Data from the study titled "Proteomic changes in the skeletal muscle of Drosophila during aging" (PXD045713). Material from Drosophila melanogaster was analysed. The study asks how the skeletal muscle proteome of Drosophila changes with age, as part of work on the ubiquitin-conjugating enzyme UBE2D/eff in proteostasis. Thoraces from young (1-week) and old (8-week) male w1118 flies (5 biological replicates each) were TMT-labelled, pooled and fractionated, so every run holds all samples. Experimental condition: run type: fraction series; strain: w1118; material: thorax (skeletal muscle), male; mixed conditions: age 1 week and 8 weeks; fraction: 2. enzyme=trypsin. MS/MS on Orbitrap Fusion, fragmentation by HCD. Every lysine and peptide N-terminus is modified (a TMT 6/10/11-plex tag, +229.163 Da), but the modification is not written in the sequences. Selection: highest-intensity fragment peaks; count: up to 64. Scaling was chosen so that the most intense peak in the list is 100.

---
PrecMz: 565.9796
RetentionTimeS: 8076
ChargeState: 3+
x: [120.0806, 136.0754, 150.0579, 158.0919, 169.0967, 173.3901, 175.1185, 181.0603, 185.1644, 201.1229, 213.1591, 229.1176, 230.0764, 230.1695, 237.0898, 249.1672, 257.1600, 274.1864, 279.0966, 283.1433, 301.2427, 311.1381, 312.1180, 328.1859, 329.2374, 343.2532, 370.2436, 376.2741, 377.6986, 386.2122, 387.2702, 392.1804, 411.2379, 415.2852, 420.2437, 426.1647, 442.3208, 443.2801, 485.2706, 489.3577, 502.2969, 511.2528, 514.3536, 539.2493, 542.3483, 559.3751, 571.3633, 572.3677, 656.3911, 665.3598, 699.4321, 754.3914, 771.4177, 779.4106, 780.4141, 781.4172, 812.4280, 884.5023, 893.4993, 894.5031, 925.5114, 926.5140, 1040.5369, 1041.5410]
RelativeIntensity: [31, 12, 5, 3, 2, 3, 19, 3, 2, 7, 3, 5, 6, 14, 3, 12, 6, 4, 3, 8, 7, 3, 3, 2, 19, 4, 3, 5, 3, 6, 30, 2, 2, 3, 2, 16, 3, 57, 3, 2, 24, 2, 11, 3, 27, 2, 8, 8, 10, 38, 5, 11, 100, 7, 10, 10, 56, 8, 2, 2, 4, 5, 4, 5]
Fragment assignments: 120.08 (imm F), 136.08 (imm Y), 158.09 (y1-NH3), 175.12 (y1), 185.16 (LV-CO internal), 201.12 (DI-CO internal), 213.16 (LV internal), 229.12 (DI internal), 230.08 (ND internal), 230.17 (tag ion), 257.16 (y2-NH3), 274.19 (y2), 279.10 (YD internal), 283.14 (FY-CO internal), 301.24 (a1), 311.14 (FY internal), 328.19 (DLV internal), 329.24 (b1), 370.24 (y3-NH3), 387.27 (y3), 392.18 (YDL internal), 415.29 (a2), 426.16 (FYD internal), 443.28 (b2), 485.27 (y4-NH3), 502.30 (y4), 514.35 (a3), 539.25 (DIFY internal), 542.35 (b3), 656.39 (b4), 665.36 (y5), 754.39 (b5-NH3), 771.42 (b5), 812.43 (y6), 884.50 (b6), 925.51 (y7), 926.51 (y7 isotope), 1040.54 (y8), 1041.54 (y8 isotope)
Candidate: VNVNDIFYDLVR, 99%
Formula: C75[13C]4H123N18[15N]O22
Monoisotopic mass: 1694.9195 Da
Error: -1.5 ppm
From protein: Ras-related protein Rap1 (Rap1, P08645)
Residues: 151-162
Species: Drosophila melanogaster
Residues whose order the peaks leave open: none